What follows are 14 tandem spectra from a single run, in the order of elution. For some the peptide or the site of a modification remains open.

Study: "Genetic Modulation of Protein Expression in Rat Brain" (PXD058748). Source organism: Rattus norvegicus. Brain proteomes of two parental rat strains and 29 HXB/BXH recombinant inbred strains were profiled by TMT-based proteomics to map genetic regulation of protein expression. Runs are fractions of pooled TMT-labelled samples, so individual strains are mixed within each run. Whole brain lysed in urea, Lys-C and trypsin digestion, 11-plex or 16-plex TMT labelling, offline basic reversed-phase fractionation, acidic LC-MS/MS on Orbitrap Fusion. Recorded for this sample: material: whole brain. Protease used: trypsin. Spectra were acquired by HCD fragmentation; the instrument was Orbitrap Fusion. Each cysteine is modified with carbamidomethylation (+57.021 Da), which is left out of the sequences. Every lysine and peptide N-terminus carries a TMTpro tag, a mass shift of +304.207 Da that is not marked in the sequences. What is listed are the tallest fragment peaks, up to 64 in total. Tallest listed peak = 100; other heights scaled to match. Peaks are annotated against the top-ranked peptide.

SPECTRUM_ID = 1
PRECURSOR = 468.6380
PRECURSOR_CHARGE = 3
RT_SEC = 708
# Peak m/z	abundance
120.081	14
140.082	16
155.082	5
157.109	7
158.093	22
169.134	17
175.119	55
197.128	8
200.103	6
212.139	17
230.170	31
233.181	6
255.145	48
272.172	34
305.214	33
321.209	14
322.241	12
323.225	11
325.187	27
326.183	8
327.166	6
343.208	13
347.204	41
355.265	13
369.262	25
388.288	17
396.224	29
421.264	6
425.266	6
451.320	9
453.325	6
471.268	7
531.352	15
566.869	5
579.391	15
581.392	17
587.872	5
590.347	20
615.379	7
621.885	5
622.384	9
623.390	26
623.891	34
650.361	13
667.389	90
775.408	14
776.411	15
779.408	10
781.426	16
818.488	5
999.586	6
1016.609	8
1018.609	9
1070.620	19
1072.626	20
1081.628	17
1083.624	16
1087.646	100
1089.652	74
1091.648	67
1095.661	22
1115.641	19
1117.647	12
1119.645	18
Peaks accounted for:
- y1, 175.119
- y2, 272.172
- y3, 343.208
- y4, 471.268
- y6, 667.389
- b1++, 369.262
- b4++, 531.352
- b5++, 566.869
- y1-H2O, 157.109
- y1-NH3, 158.093
- y2-NH3, 255.145
- y3-NH3, 326.183
- y6-NH3, 650.361
- int PVQ, 325.187
- int PVQA, 396.224
- whole tag, 305.214
Assignment: KPVQAPR, fairly confident, 85%
Modifications: only the fixed ones
Protein match: Solute carrier family 12 member 5 (Slc12a5, Q63633)
Observed mass: 1402.892 Da
Order not shown by the fragments: P2-V3

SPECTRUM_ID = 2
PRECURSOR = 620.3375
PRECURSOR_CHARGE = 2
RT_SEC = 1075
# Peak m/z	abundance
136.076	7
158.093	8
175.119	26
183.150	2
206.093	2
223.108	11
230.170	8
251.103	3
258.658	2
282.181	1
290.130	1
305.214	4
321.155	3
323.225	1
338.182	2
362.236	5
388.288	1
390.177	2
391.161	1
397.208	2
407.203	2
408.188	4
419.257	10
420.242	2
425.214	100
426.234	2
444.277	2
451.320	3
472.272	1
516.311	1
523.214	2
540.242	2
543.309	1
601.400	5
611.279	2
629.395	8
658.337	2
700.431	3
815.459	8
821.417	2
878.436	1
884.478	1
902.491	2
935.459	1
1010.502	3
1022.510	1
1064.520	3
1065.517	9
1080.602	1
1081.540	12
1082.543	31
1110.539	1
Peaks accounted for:
- y1, 175.119
- y2, 338.182
- y3, 425.214
- y4, 540.242
- y5, 611.279
- y7, 821.417
- y8, 878.436
- b1, 362.236
- b2, 419.257
- b3, 516.311
- b4, 629.395
- b5, 700.431
- b6, 815.459
- b7, 902.491
- y1-NH3, 158.093
- y2-NH3, 321.155
- y3-H2O, 407.203
- y3-NH3, 408.188
- y4-NH3, 523.214
- b7-H2O, 884.478
- a4, 601.400
- int SY-CO, 223.108
- int SY, 251.103
- int PLA, 282.181
- int PLAD, 397.208
- Imm-Y, 136.076
- whole tag, 305.214
Assignment: GGPLADSYR, confident, 99%
Modifications: only the fixed ones
Protein match: Carbonic anhydrase 1 (Ca1, B0BNN3)
Observed mass: 1238.660 Da
Order not shown by the fragments: none

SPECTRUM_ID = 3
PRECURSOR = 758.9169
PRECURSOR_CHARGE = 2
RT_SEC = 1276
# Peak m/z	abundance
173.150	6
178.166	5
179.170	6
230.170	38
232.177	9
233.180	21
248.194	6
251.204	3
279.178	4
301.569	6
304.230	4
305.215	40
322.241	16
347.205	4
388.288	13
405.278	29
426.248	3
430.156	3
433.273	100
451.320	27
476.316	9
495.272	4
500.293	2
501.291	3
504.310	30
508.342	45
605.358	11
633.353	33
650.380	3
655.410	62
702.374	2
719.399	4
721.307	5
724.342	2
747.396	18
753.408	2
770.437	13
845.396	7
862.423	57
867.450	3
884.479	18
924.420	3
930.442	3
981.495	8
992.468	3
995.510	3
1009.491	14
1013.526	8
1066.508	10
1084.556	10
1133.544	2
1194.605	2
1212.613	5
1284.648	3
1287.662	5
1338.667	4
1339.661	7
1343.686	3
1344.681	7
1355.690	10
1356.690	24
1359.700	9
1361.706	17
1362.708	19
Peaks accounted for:
- y1, 451.320
- y2, 508.342
- y6, 1013.526
- y7, 1084.556
- b1, 433.273
- b2, 504.310
- b3, 605.358
- b6, 1009.491
- b7, 1066.508
- y6-H2O, 995.510
- b6-NH3, 992.468
- a1, 405.278
- a2, 476.316
- a6, 981.495
- whole tag, 305.215
Assignment: QATEQM(ox)GK, tentative, 50%
Observed mass: 1515.819 Da

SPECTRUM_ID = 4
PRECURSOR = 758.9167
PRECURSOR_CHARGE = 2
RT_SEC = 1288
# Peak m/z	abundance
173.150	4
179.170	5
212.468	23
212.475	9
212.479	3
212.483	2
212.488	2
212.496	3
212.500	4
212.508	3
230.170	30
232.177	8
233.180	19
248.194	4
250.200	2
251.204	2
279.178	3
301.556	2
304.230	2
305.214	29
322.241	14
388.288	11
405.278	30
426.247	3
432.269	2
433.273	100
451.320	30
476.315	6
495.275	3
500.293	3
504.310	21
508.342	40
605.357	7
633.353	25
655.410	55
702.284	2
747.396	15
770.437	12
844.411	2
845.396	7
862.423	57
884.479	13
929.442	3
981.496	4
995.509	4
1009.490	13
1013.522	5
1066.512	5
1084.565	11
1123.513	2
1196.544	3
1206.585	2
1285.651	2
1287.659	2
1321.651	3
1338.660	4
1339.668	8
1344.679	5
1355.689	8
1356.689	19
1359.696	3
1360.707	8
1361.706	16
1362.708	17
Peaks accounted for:
- y1, 451.320
- y2, 508.342
- y6, 1013.522
- y7, 1084.565
- b1, 433.273
- b2, 504.310
- b3, 605.357
- b6, 1009.490
- b7, 1066.512
- y6-H2O, 995.509
- a1, 405.278
- a2, 476.315
- a6, 981.496
- whole tag, 305.214
Assignment: QATEQM(ox)GK, tentative, 45%
Observed mass: 1515.819 Da

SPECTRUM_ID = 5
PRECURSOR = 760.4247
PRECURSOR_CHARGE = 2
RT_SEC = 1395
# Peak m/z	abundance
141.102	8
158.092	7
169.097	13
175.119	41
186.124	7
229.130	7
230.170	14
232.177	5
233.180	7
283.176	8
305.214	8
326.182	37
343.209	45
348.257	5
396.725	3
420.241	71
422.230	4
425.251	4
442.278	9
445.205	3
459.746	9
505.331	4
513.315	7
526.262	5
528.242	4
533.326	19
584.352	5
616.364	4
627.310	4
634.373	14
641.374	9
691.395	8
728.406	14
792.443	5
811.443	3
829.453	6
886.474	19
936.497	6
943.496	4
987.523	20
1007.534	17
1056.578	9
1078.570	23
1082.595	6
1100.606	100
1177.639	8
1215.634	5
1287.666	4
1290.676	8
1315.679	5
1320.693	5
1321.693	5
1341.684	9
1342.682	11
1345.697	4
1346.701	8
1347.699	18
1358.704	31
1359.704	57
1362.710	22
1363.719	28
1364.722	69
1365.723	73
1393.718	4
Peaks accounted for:
- y1, 175.119
- y7, 792.443
- y7++, 396.725
- y9, 1007.534
- y10, 1078.570
- b1, 442.278
- b2, 513.315
- b3, 641.374
- b4, 728.406
- y1-NH3, 158.092
- whole tag, 305.214
Assignment: HAQSFLTQAGR, doubtful, 30%
Observed mass: 1518.835 Da

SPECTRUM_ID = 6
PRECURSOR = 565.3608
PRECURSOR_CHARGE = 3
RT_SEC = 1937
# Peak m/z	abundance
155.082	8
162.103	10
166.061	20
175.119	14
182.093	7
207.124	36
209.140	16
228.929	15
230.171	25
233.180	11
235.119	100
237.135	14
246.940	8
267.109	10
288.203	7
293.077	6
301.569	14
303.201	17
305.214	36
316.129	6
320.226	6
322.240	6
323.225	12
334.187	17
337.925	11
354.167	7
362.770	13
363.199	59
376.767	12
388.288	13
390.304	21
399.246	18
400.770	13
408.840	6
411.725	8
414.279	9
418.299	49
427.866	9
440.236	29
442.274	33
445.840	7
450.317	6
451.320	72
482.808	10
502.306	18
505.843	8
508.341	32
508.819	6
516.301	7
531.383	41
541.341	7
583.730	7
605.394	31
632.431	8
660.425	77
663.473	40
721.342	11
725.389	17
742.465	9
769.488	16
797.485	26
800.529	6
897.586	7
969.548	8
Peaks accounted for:
- y1, 451.320
- y3, 663.473
- y4, 800.529
- y4++, 400.770
- y5, 897.586
- b1, 418.299
- b2, 531.383
- b3, 660.425
- b4, 797.485
- b4++, 399.246
- b6++, 516.301
- a1, 390.304
- a3, 632.431
- a4, 769.488
- int PHV, 334.187
- whole tag, 305.214
Assignment: LIEHPHVLK, confident, 99%
Modifications: only the fixed ones
Observed mass: 1693.061 Da
Order not shown by the fragments: V7-L8

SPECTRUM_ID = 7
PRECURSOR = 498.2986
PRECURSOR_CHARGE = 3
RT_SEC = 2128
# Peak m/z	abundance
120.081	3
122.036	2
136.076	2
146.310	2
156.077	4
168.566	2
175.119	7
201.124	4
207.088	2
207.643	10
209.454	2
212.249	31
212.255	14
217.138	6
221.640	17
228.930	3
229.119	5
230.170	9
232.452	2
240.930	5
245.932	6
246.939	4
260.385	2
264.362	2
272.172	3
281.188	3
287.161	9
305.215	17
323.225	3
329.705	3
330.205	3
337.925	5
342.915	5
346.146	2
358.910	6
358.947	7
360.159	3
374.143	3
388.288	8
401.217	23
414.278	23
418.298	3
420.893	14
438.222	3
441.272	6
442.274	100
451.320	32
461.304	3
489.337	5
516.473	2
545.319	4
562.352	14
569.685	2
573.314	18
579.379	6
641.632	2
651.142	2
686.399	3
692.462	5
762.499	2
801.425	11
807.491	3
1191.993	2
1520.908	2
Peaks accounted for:
- y1, 451.320
- y2, 579.379
- y3, 692.462
- y4, 807.491
- b1, 442.274
- b1++, 221.640
- b2, 573.314
- b2++, 287.161
- b3, 686.399
- b4, 801.425
- b4++, 401.217
- y2-NH3, 562.352
- a1, 414.278
- a2, 545.319
- int LD-CO, 201.124
- int LD, 229.119
- int MLD, 360.159
- whole tag, 305.215
Assignment: HMLDLQK, confident, 99%
Modifications: only the fixed ones
Protein match: Endophilin-B2 (Sh3glb2, Q5PPJ9)
Observed mass: 1491.874 Da
Order not shown by the fragments: none

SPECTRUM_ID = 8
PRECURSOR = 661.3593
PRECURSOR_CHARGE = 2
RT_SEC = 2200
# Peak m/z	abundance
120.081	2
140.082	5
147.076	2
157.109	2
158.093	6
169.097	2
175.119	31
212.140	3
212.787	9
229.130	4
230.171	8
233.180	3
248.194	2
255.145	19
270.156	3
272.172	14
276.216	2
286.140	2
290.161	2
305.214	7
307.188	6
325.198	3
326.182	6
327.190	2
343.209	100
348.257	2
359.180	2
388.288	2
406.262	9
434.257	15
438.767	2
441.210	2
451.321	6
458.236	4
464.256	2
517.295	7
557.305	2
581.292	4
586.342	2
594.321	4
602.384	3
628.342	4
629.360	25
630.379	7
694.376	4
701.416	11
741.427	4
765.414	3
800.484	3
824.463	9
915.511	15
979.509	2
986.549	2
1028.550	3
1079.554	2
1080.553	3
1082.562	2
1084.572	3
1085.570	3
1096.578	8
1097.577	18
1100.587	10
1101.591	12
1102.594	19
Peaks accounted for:
- y1, 175.119
- y2, 272.172
- y3, 343.209
- y4, 458.236
- y5, 557.305
- y6, 628.342
- y7, 741.427
- b1, 434.257
- b2, 581.292
- b3, 694.376
- b4, 765.414
- b6, 979.509
- y1-H2O, 157.109
- y1-NH3, 158.093
- y2-NH3, 255.145
- y3-H2O, 325.198
- y3-NH3, 326.182
- y4-NH3, 441.210
- y8-CH4SO, 824.463
- b2-CH4SO, 517.295
- b3-CH4SO, 630.379
- b4-CH4SO, 701.416
- b5-CH4SO, 800.484
- b6-CH4SO, 915.511
- b7-CH4SO, 986.549
- a1, 406.262
- precursor-CH4SO++, 629.360
- int AP, 169.097
- int AVD, 286.140
- whole tag, 305.214
Assignment: EM(ox)LAVDAPR, confident, 99%
Modifications: oxidation on M2
Protein match: Insulin-degrading enzyme (Ide, P35559)
Observed mass: 1320.704 Da
Order not shown by the fragments: none

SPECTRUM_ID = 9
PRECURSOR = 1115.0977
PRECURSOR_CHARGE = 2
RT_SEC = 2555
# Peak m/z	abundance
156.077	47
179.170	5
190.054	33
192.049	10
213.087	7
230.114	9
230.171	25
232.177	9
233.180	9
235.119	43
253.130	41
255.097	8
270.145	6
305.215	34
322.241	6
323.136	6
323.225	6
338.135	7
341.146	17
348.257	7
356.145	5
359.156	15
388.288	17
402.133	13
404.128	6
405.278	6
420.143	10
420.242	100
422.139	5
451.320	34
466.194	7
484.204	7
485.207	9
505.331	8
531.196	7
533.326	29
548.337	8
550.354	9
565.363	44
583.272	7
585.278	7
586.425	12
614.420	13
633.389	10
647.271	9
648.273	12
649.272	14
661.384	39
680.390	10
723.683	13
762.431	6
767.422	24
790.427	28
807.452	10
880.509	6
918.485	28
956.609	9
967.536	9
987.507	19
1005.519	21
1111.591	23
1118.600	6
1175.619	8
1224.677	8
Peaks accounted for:
- y1, 451.320
- y2, 565.363
- y3, 680.390
- y4, 767.422
- y5, 880.509
- y6, 967.536
- y8, 1111.591
- y9, 1224.677
- b1, 420.242
- b2, 533.326
- b3, 661.384
- b4, 790.427
- b5, 918.485
- b6, 1005.519
- b7, 1118.600
- b8, 1175.619
- y2-NH3, 548.337
- b6-H2O, 987.507
- a2, 505.331
- a3, 633.389
- a4, 762.431
- whole tag, 305.215
Assignment: DLQEQSLGSSLSDNK, confident, 99%
Modifications: only the fixed ones
Observed mass: 2228.181 Da
Order not shown by the fragments: none

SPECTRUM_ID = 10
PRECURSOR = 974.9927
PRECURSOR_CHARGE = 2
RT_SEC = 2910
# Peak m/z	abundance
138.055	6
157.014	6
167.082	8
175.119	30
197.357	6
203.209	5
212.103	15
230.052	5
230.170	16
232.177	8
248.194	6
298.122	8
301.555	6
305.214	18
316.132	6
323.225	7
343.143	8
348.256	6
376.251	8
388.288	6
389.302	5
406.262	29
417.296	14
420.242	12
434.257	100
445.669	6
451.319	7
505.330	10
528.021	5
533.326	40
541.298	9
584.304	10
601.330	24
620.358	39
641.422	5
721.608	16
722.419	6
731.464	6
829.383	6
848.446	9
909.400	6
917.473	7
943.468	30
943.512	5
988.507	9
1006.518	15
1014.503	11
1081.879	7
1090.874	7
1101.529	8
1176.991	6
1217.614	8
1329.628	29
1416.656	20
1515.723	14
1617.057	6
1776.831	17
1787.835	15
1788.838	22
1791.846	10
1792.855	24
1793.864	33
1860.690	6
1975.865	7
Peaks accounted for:
- y1, 175.119
- y5, 601.330
- y8, 943.468
- y9, 1014.503
- y10, 1101.529
- y12, 1329.628
- y13, 1416.656
- y14, 1515.723
- b1, 434.257
- b2, 533.326
- b3, 620.358
- b5, 848.446
- b7, 1006.518
- b9, 1217.614
- y5-NH3, 584.304
- y7-NH3, 829.383
- b6-H2O, 917.473
- b7-H2O, 988.507
- a1, 406.262
- a2, 505.330
- int PN, 212.103
- int SPM-H2O, 298.122
- int SPM, 316.132
- int PNM, 343.143
- whole tag, 305.214
Assignment: EVSPMSAPNMPSIER, confident, 99%
Modifications: only the fixed ones
Protein match: Voltage-dependent R-type calcium channel subunit alpha-1E (Cacna1e, Q07652)
Observed mass: 1947.971 Da
Order not shown by the fragments: P4-M5, P8-N9, P11-E14

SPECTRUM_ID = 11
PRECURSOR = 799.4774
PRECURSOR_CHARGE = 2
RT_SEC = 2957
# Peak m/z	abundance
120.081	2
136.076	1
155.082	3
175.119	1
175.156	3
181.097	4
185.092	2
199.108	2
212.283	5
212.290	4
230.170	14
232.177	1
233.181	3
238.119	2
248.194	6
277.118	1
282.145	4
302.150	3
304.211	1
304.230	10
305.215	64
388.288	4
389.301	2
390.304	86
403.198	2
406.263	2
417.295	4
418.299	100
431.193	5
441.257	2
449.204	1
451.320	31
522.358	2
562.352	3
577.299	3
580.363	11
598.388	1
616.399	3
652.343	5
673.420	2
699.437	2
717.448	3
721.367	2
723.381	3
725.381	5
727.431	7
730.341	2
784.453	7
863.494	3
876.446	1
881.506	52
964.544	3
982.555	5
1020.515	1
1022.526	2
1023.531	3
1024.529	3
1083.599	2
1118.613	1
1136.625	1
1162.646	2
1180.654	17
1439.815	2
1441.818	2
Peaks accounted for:
- y1, 451.320
- y2, 580.363
- y3, 727.431
- y4, 784.453
- y5, 881.506
- y5++, 441.257
- y6, 982.555
- y7, 1083.599
- y8, 1180.654
- b1, 418.299
- b3, 616.399
- b4, 717.448
- y2-H2O, 562.352
- y5-H2O, 863.494
- y6-H2O, 964.544
- y8-H2O, 1162.646
- b3-H2O, 598.388
- b4-H2O, 699.437
- a1, 390.304
- int PG, 155.082
- int PT-H2O, 181.097
- int PT, 199.108
- int FE, 277.118
- int PGF, 302.150
- int TPGF, 403.198
- int PGFE, 431.193
- Imm-F, 120.081
- whole tag, 305.215
Assignment: IPTTPGFEK, confident, 99%
Modifications: only the fixed ones
Observed mass: 1596.940 Da
Order not shown by the fragments: none

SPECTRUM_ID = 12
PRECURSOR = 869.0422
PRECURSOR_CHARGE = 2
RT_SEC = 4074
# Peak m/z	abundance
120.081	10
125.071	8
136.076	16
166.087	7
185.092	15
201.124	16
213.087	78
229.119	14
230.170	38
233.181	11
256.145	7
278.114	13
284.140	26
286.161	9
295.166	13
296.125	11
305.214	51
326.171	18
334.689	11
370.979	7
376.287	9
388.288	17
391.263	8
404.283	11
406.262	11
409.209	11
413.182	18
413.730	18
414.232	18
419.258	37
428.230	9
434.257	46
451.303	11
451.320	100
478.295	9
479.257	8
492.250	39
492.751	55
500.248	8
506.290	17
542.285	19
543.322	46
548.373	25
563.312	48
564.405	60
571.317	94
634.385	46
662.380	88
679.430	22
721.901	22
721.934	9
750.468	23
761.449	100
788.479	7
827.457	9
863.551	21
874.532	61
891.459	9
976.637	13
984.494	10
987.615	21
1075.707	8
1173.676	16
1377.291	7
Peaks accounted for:
- y1, 451.320
- y2, 564.405
- y3, 679.430
- y4, 750.468
- y5, 863.551
- y6, 976.637
- y7, 1075.707
- b1, 419.258
- b2, 506.290
- b3, 563.312
- b4, 662.380
- b5, 761.449
- b6, 874.532
- b7, 987.615
- b9, 1173.676
- a1, 391.263
- a2, 478.295
- a4, 634.385
- int DL-CO, 201.124
- int DL, 229.119
- whole tag, 305.214
Assignment: NSGVVILADLK, confident, 99%
Modifications: only the fixed ones
Protein match: Copine-7 (Cpne7, H1UBN0)
Observed mass: 1736.070 Da
Order not shown by the fragments: none

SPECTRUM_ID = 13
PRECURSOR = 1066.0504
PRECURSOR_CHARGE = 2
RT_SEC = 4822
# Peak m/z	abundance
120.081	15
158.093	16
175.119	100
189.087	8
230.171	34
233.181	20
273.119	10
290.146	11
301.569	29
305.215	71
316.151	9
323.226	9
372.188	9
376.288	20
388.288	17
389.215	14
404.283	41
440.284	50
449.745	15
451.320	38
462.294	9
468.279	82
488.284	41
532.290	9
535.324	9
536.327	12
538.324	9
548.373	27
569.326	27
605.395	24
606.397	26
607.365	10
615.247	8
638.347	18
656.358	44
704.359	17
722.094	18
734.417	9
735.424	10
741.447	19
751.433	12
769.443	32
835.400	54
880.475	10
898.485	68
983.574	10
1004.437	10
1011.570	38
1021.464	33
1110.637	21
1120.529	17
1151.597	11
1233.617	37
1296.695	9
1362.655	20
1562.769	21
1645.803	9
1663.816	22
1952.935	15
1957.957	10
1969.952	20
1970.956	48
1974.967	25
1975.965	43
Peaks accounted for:
- y1, 175.119
- y2, 290.146
- y3, 389.215
- y4, 488.284
- y6, 704.359
- y7, 835.400
- y9, 1021.464
- y10, 1120.529
- y11, 1233.617
- y12, 1362.655
- y14, 1562.769
- y15, 1663.816
- b1, 468.279
- b2, 569.326
- b3, 656.358
- b4, 769.443
- b5, 898.485
- b6, 1011.570
- b7, 1110.637
- b9, 1296.695
- y1-NH3, 158.093
- y2-NH3, 273.119
- y3-NH3, 372.188
- y9-NH3, 1004.437
- y15-H2O, 1645.803
- b3-H2O, 638.347
- b4-H2O, 751.433
- b5-H2O, 880.475
- a1, 440.284
- a4, 741.447
- a6, 983.574
- int TS, 189.087
- int SEV, 316.151
- whole tag, 305.215
Assignment: YTSIELVGEMSEVVDR, confident, 99%
Modifications: only the fixed ones
Protein match: Transportin 3 (Tnpo3, D4AAM0)
Observed mass: 2130.086 Da
Order not shown by the fragments: G8-E9, S11-E12

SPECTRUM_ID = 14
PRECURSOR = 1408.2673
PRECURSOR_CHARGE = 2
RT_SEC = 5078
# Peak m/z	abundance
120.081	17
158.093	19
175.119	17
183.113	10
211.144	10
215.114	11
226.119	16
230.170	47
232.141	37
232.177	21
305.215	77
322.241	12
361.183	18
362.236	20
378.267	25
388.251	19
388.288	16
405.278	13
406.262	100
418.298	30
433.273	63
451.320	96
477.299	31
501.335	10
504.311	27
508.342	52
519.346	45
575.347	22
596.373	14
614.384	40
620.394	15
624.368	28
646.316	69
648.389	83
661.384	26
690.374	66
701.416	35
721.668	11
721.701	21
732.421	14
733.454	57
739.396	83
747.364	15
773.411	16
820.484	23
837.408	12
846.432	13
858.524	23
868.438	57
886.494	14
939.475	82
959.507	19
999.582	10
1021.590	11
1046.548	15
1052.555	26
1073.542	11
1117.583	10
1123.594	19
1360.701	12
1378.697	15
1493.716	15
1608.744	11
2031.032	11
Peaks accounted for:
- y1, 451.320
- y2, 508.342
- y4, 733.454
- y5, 820.484
- b1, 406.262
- b2, 519.346
- b3, 648.389
- b5, 858.524
- b6, 1021.590
- b2-H2O, 501.335
- a1, 378.267
- a3, 620.394
- Imm-F, 120.081
- whole tag, 305.215
Assignment: TLEPLYQQLLSFEESPQGK, confident, 99%
Modifications: only the fixed ones
Protein match: Regulating synaptic membrane exocytosis protein 2 (Rims2, Q9JIS1)
Observed mass: 2814.520 Da
Order not shown by the fragments: P4-L5, Q7-E14, P16-Q17